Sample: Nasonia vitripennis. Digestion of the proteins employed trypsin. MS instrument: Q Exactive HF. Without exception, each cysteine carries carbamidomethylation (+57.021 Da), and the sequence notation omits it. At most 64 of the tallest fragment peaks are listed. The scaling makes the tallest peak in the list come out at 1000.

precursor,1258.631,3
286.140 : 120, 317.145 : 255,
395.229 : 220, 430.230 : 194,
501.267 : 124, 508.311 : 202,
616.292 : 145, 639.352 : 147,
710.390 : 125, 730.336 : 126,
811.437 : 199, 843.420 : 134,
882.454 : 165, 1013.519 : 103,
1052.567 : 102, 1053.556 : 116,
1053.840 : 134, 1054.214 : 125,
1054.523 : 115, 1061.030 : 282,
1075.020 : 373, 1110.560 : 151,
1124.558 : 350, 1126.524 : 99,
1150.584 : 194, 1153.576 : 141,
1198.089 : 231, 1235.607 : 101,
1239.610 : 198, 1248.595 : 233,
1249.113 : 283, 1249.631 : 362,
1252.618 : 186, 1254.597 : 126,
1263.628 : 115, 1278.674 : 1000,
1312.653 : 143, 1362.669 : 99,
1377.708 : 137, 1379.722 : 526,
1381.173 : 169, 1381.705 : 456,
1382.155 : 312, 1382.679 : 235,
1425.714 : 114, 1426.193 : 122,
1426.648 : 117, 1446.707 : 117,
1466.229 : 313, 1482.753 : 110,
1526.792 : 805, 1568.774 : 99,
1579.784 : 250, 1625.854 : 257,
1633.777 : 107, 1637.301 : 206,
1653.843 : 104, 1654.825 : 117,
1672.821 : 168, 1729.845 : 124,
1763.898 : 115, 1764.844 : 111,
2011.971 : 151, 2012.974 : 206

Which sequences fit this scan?
TSQLADGGIGIHVQYLNEDHVFTPEQITAMLFTK (0.99)

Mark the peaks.
b3 at 317.145, y3 at 395.229, b4 at 430.230, b5 at 501.267, y4 at 508.311, b6 at 616.292, y5 at 639.352, y6 at 710.390, b8 at 730.336, y7 at 811.437, b9 at 843.420, b11 at 1013.519, y9 at 1052.567, y18++ at 1061.030, b20++ at 1075.020, b21++ at 1124.558, b12 at 1150.584, b22++ at 1198.089, b23-H2O++ at 1239.610, b23++ at 1248.595, precursor-H2O+++ at 1252.618, y21-NH3++ at 1254.597, y11 at 1278.674, y22++ at 1312.653, b14 at 1377.708, y12 at 1379.722, y23++ at 1381.173, y25++ at 1466.229, y13 at 1526.792, y28++ at 1579.784, y14 at 1625.854, b30++ at 1633.777, y29++ at 1637.301, b16 at 1653.843, y30++ at 1672.821, b19 at 2011.971, b19 M+1 at 2012.974

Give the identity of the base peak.
m/z 1278.674 = y11; the last 11 residues (PEQITAMLFTK), charge 1+.